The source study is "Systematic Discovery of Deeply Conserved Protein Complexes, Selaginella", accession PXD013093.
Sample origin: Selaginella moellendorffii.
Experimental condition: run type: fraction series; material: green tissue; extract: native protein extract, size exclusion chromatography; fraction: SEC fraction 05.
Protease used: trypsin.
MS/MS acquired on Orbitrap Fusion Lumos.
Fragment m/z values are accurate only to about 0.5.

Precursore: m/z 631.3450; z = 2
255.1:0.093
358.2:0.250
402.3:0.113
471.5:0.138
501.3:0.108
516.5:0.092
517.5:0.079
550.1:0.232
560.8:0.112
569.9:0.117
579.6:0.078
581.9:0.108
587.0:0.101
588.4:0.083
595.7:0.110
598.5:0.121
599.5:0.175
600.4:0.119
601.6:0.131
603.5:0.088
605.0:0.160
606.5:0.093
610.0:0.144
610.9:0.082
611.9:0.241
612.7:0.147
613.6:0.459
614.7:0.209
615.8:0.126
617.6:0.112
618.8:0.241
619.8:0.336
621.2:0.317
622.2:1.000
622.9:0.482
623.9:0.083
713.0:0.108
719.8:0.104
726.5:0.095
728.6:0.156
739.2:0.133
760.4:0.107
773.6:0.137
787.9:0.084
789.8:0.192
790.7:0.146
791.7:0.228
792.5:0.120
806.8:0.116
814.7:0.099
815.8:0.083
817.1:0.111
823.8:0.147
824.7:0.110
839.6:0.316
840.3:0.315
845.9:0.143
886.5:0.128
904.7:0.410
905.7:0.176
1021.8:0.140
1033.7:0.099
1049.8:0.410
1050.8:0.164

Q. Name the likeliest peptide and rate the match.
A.
1. VISSFEGALPNK: probable, 95%

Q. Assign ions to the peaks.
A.
* 471.5 = y4
* 516.5 = b5-H2O
* 599.5 = y6
* 622.2 = precursor-H2O^2+
* 728.6 = y7
* 773.6 = b8-H2O
* 791.7 = b8
* 792.5 = b8 13C
* 904.7 = b9
* 905.7 = b9 13C
* 1049.8 = y10
* 1050.8 = y10 13C

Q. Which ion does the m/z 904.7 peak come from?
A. Peak m/z 904.7 -> b9: the first 9 residues (VISSFEGAL), charge 1+.

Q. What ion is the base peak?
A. What appears at m/z 622.2 is precursor-H2O^2+, namely the whole peptide after loss of water.